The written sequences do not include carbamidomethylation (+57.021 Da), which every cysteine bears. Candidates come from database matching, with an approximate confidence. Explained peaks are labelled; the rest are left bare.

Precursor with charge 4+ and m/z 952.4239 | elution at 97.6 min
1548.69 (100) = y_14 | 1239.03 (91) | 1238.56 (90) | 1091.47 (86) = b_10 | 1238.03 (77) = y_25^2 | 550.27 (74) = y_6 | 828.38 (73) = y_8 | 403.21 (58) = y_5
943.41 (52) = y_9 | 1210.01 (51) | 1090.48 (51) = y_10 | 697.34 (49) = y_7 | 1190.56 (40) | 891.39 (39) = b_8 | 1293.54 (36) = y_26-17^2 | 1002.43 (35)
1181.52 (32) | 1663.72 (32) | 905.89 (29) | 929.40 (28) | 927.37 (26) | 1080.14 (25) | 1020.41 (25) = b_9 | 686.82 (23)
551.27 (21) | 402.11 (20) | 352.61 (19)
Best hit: QIYDQGGEEALQGGGGGGEGFHNPFDVFDMFFGGGGR (prob. 0.90)
Backbone bonds with an ion: 11 of 36 | Residues the ladder does not order: Q1-E8, L11-Q12, G13-N23, P24-V27, G33-R37

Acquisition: Cleaved with trypsin. Fragmentation method: HCD.